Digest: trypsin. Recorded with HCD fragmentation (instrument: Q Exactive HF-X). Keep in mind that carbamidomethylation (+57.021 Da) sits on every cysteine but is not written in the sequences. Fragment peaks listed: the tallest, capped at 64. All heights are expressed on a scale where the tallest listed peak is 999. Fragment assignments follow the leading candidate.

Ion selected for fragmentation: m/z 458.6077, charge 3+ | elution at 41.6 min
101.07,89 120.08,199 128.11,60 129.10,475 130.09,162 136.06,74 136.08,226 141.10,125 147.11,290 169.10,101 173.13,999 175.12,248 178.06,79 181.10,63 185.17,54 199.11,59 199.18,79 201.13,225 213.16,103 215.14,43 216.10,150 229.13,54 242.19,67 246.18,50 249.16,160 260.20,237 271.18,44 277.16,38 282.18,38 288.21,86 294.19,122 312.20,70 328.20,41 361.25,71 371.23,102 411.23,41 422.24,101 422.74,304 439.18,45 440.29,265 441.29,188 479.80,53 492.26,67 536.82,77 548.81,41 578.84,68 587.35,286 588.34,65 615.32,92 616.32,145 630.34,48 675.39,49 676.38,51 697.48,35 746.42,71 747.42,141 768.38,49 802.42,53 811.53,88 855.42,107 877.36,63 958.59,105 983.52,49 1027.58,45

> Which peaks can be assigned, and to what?
y_1+ 147.11 | y_2+ 260.20 | y_6+ 697.48 | y_7+ 811.53 | y_8+ 958.59 | y_8++ 479.80 | y_9++ 536.82 | y_10++ 587.35 | b_2+ 201.13 | y_1-H2O+ 129.10 | y_1-NH3+ 130.09 | y_2-H2O+ 242.19 | y_10-NH3++ 578.84 | b_9-H2O+ 983.52 | b_9-H2O++ 492.26 | b_10-H2O++ 548.81 | a_2+ 173.13 | imm. F 120.08

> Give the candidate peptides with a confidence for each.
TVTNFNARPLLK
Assignment confidence: near certain
Alternative assignments: none close

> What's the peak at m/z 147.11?
It is y_1+ at m/z 147.11: the last residue (K), charge 1+.

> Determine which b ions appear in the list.
b2.

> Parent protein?
Nicotinate phosphoribosyltransferase (RAK27_09005, A0AAW9K3K9, Carnobacterium maltaromaticum), residues 407 to 418.

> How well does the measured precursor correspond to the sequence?
Taking 458.6015 as the calculated m/z, the error equals +13.5 ppm.